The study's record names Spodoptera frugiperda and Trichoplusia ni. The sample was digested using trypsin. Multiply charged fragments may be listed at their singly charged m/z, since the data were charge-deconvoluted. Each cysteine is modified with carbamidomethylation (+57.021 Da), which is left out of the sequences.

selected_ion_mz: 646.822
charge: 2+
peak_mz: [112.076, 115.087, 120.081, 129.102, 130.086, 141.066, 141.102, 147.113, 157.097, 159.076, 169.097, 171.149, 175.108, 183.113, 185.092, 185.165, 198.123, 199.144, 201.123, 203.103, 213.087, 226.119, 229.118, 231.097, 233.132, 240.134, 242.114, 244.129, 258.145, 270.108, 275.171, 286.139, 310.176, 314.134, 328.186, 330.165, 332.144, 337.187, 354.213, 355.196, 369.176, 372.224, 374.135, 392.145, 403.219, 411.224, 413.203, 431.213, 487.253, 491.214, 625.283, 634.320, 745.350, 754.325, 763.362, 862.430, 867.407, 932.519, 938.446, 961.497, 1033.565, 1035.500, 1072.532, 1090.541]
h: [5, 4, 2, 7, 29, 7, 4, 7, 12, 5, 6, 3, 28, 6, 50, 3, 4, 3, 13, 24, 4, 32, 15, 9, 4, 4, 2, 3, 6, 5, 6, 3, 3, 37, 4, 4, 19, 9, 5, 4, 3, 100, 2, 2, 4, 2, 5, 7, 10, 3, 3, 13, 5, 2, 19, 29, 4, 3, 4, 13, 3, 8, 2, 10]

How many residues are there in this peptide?
Its length is 11 residues.

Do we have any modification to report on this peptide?
No.

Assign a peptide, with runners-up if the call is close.
TTEVVEFDPQK
P(correct): 99%

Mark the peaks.
372.22  y_3+
185.09  b_2-H2O+
314.13  b_3-H2O+
226.12  PQ internal
130.09  y_1-NH3+
862.43  y_7+
175.11  a_2+
203.10  b_2+
763.36  y_6+
332.14  b_3+
229.12  EV internal
201.12  EV-CO internal
634.32  y_5+
961.50  y_8+
1090.54  y_9+
487.25  y_4+
231.10  TE internal
431.21  b_4+
147.11  y_1+
129.10  y_1-H2O+
275.17  y_2+
258.15  y_2-NH3+
745.35  y_6-H2O+
413.20  b_4-H2O+
354.21  y_3-H2O+
403.22  a_4+
330.17  TEV internal
213.09  DP internal
198.12  PQ-CO internal
328.19  EVV internal
355.20  y_3-NH3+
491.21  VEFD internal
199.14  VV internal
171.15  VV-CO internal
310.18  EVV-H2O internal
374.14  EFD-H2O internal
392.15  EFD internal
120.08  Imm-F
1072.53  y_9-H2O+

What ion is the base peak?
m/z: 372.224 | Ion: y_3+ | Description: the last 3 residues (PQK), charge 1+

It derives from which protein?
ribonucleoside-diphosphate reductase (SFRICE_000148, A0A2H1W8N5, Spodoptera frugiperda), residues 46 to 56 (shared; other genes: 1).